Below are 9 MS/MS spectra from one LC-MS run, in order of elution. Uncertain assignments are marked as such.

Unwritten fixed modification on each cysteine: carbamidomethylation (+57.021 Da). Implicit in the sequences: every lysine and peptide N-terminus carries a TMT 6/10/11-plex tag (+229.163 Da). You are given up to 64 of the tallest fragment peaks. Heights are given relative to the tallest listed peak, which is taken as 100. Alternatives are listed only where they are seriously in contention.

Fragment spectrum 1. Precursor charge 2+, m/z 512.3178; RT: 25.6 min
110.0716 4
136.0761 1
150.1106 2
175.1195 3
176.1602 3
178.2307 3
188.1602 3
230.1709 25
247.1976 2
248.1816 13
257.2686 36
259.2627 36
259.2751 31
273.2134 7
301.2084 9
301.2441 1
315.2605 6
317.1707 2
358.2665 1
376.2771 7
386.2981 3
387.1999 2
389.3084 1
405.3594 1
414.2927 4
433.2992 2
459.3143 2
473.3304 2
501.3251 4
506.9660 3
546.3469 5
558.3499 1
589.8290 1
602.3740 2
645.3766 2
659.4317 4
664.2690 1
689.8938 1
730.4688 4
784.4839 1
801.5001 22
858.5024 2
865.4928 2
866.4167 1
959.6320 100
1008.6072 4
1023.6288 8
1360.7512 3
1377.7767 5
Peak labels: nothing assigned
Putative peptide: no confident match

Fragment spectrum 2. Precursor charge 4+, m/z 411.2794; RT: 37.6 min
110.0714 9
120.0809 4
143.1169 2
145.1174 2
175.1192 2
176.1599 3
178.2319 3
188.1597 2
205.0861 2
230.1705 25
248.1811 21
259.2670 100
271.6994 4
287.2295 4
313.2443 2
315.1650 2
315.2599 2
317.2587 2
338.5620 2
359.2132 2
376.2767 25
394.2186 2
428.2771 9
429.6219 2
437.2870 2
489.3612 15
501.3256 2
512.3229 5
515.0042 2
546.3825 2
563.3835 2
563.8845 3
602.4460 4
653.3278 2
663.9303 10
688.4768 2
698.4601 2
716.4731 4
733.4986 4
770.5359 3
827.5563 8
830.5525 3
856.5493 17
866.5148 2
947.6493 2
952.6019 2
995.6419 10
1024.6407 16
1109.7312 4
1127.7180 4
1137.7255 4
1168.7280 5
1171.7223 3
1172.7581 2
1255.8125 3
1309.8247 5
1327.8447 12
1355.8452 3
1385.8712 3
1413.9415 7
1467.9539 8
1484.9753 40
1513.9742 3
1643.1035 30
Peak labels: y1 at 376.28; intact tag at 230.17; y2 at 489.36; b3-17(2+) at 428.28; b5-17(2+) at 512.32; y3 at 602.45; b2 at 716.47; y5 at 770.54; a2 at 688.48; b4-17 at 952.60; b2-18 at 698.46; b1 at 359.21
Putative peptide: EKRPALLK - 0.90

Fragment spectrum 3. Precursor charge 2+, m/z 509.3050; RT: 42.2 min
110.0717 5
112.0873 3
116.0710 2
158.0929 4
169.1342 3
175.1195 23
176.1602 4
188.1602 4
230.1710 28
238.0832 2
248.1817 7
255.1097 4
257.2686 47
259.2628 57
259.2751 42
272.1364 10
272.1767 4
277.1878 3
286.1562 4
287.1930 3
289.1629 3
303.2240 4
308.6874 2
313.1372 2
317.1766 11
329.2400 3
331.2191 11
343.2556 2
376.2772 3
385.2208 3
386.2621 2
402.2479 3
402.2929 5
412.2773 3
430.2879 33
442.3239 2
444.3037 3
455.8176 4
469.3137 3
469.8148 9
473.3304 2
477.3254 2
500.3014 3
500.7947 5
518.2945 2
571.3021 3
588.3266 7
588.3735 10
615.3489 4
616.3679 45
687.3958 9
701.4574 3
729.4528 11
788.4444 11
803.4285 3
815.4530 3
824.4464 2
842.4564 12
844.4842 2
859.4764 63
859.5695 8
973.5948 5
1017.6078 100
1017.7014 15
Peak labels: intact tag at 230.17; y1 at 175.12; b1 at 331.22; b5 at 687.40; precursor-17(2+) at 500.79; y1-17 at 158.09; a1 at 303.22; y3 at 444.30; precursor-18(2+) at 500.30; immonium R-17 at 112.09
Putative peptide: TGADLRR - 0.20; else TADAVRR - 0.10
The evidence is split between these peptides.

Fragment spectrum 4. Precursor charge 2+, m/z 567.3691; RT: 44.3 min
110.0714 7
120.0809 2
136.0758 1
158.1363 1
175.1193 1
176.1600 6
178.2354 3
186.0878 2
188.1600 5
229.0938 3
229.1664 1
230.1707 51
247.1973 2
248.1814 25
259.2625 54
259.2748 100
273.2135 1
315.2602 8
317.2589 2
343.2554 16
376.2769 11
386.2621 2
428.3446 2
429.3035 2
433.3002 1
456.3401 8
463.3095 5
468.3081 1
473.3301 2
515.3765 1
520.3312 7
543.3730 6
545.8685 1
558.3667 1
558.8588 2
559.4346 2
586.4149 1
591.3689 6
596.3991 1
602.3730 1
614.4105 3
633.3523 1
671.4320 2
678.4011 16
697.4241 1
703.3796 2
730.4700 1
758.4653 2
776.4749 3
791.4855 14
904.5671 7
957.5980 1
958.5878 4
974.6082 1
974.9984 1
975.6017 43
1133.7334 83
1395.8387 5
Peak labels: precursor at 1133.73; intact tag at 230.17; b1 at 343.26; y5 at 678.40; y6 at 791.49; y1 at 376.28; b2 at 456.34; a1 at 315.26; y3 at 520.33; y4 at 591.37; b3 at 543.37; y2 at 463.31; b4 at 614.41; b5 at 671.43; b6 at 758.47; precursor-17(2+) at 558.86; a2 at 428.34; a4 at 586.41; b4-18 at 596.40; precursor-18(2+) at 558.37; a6 at 730.47; a3 at 515.38
Putative peptide: LLSAGSK - 0.95

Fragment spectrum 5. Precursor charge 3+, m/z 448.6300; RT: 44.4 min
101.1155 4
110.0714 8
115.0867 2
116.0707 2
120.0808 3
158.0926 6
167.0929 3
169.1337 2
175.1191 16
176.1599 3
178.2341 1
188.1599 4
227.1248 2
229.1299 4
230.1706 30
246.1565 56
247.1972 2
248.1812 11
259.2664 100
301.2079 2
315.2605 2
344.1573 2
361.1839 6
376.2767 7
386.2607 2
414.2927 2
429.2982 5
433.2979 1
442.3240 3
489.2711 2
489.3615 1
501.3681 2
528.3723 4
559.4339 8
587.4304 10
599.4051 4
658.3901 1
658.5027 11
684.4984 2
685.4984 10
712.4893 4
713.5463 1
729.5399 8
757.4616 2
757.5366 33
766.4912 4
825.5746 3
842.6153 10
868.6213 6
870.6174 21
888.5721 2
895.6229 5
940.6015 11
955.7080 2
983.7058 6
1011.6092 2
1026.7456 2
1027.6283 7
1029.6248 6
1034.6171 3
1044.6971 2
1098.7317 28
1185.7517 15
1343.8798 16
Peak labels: y2 at 246.16; b3 at 757.54; intact tag at 230.17; b6 at 1098.73; y1 at 175.12; precursor at 1343.88; b1 at 587.43; a3 at 729.54; a1 at 559.43; y1-17 at 158.09; y2-17 at 229.13; y7 at 757.46
Putative peptide: KGIEVLAR - 0.30

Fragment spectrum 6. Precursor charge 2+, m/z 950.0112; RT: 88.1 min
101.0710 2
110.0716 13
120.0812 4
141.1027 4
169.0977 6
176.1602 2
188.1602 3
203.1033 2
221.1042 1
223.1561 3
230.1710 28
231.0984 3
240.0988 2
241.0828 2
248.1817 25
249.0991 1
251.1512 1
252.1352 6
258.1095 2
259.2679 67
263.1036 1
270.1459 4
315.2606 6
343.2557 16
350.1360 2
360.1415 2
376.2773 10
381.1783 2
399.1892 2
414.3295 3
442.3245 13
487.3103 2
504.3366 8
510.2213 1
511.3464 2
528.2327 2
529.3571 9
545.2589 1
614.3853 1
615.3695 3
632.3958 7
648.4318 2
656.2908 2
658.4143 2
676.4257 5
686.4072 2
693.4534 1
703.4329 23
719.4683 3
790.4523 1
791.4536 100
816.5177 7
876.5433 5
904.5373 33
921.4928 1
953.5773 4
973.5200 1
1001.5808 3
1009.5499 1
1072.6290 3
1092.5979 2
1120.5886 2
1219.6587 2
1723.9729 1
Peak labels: nothing assigned
Putative peptide: unknown

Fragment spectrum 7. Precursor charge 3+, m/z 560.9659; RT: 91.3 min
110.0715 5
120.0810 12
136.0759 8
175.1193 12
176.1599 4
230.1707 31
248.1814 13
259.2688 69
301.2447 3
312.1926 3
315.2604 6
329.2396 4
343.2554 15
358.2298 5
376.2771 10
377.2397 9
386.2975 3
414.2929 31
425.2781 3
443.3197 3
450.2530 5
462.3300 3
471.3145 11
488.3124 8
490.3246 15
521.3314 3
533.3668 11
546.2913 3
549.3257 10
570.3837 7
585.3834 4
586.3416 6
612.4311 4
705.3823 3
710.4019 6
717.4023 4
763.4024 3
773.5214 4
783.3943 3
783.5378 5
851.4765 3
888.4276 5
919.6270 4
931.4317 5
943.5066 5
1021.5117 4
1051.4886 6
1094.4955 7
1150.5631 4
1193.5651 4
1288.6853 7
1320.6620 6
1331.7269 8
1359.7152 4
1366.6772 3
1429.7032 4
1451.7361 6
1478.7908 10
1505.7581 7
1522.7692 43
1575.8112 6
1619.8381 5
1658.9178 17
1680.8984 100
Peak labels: nothing assigned
Putative peptide: unassigned

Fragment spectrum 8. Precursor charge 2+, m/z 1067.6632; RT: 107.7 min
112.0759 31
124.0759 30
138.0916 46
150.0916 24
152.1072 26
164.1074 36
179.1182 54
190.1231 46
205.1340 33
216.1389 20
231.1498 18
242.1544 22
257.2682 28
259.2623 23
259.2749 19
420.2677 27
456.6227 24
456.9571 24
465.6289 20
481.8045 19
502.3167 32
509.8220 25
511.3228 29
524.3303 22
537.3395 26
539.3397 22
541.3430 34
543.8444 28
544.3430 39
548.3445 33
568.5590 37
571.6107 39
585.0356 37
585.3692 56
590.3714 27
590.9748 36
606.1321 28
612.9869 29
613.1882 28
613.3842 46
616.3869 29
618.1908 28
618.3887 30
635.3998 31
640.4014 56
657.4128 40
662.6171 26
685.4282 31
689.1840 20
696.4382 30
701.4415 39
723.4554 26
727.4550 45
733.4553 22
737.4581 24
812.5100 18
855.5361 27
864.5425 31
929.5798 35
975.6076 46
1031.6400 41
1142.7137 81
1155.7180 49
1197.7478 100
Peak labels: nothing assigned
Putative peptide: unidentified

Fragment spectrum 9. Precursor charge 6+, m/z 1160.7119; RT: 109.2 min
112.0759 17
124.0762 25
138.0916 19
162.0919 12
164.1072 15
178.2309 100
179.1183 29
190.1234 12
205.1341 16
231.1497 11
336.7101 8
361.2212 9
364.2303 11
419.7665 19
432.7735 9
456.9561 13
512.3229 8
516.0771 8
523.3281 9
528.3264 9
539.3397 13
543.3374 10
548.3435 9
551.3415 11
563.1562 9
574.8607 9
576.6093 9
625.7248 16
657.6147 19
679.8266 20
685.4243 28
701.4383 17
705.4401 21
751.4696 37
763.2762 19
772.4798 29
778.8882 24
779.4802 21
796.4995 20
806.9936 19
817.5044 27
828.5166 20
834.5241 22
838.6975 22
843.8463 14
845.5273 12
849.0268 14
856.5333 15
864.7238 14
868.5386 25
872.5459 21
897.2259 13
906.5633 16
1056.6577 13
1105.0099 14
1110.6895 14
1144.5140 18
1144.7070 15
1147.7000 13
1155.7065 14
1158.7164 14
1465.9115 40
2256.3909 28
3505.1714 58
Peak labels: nothing assigned
Putative peptide: no reliable match

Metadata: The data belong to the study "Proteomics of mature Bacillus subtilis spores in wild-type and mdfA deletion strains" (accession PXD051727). Species: Bacillus subtilis PY79. Spores lysed in 8 M urea, reduced with TCEP, alkylated with chloroacetamide, digested with LysC and trypsin, C18 desalted, TMT10plex labelled, high-pH reversed-phase fractionated into 8 fractions; nano-UPLC C18 with Orbitrap Fusion Lumos HCD data-dependent acquisition. The sample: strain: PY79; material: mature spores; extract: high pH reversed-phase peptide fraction; fraction: 7. The digesting enzyme was trypsin.